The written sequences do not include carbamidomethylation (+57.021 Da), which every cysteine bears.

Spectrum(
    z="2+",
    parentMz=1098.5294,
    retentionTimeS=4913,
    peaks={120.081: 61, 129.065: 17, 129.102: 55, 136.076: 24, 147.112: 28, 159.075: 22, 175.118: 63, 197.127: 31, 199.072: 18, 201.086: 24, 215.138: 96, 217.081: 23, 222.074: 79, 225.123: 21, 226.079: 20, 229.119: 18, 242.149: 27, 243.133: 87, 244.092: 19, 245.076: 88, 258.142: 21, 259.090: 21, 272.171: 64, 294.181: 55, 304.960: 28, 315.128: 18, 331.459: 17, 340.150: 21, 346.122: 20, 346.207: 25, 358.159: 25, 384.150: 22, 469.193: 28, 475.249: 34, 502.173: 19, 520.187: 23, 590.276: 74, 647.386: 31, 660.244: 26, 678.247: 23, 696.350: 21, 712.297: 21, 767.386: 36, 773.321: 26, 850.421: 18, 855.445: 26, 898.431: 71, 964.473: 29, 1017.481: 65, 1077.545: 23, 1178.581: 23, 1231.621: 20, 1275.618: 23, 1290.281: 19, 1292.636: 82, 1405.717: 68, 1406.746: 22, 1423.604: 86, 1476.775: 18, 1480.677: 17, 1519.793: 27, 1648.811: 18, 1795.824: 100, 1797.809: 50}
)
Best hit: SASSSEELINTLNFLDEAQK
Conf.: 99%
Modified residues: none; Formula: C93H150N24O37; Precursor mass error: -6.9 ppm; Bond coverage: 12 of 19; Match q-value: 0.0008; Species: Mus musculus; Stretches of unproven order: S1-A2, S3-E7, F14-L15, A18-Q19
Ions assigned:
- y1, 147.112
- y3, 346.207
- y4, 475.249
- y5, 590.276
- y7, 850.421
- y8, 964.473
- y9, 1077.545
- y10, 1178.581
- y11, 1292.636
- y12, 1405.717
- b2, 159.075
- b7, 678.247
- y1-H2O, 129.102
- y2-NH3, 258.142
- y11-NH3, 1275.618
- b4-H2O, 315.128
- b7-H2O, 660.244
- b8-H2O, 773.321
- int LDE-H2O, 340.150
- int SEE, 346.122
- int LDE, 358.159
- immonium F, 120.081

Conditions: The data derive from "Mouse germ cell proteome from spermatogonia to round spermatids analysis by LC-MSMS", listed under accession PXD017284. Taxon: Mus musculus. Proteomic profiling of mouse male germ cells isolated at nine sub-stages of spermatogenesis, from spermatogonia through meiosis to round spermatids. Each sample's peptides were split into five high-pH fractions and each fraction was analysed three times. Recorded for this sample: material: male germ cells; fraction: fraction 2. Digest: trypsin. Recorded with HCD fragmentation (instrument: Q Exactive HF).